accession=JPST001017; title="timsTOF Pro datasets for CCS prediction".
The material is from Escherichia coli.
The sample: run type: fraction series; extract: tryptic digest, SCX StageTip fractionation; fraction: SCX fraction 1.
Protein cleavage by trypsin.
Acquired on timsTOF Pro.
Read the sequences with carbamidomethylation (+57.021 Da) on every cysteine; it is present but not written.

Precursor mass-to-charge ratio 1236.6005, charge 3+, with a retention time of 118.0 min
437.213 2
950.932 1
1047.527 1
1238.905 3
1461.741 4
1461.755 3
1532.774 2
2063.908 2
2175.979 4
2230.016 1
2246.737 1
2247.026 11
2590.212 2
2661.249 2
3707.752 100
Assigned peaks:
ion	m/z
y(3)	437.213
y(8)	1047.527
y(12)	1461.755
y(13)	1532.774
b(21)	2175.979
b(22)	2247.026
b(25)	2590.212
b(26)	2661.249
b(22)-NH3	2230.016
p	3707.752
Peptide call: FQADTGIDIDMHIDAASGGFLAPFVAPDIVWDFR (low, 60%)
Measured neutral mass: 3706.780 Da